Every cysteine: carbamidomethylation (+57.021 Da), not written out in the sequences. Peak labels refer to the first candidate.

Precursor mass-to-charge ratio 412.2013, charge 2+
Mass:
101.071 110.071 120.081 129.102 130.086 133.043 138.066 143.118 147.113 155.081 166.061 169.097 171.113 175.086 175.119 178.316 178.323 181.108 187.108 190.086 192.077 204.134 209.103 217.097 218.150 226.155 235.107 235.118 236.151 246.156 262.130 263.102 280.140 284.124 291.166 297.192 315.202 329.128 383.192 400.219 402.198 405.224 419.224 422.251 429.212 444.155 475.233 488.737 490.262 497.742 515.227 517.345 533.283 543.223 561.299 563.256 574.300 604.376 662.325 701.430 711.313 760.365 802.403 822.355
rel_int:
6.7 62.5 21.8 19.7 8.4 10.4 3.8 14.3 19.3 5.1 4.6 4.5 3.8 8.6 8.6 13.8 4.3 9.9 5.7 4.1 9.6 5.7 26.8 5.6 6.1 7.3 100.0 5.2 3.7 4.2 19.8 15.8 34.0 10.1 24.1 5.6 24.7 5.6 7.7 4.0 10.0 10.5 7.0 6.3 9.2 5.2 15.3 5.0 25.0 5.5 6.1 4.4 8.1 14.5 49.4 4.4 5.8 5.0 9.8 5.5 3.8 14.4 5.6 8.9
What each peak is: y1 +K (147.11), y2 +G (204.13), y3 +S (291.17), y4 +Q (419.22), y5 +A (490.26), y6 +A (561.30), b2 +DF (263.10), y1-H2O (129.10), y1-NH3 (130.09), y2-NH3 (187.11), y4-NH3 (402.20), b5-H2O (515.23), a2 (235.11), imm. Q (101.07), imm. F (120.08)
Peptide call: DFAAQSGK
Confidence in the match: confident, 99%
Competing matches: nothing close
Mods: none
Precursor mass error: +1.0 ppm
Intensity explained: 40%
Neutral mass: 822.388 Da
Order not fixed by the main ion series: D1-F2

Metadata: Conditions of this sample: organism: Homo sapiens; method: Orbitrap Fusion Lumos, trypsin digest, EThcD. The proteins were cleaved with trypsin. Method used for fragmentation: HCD.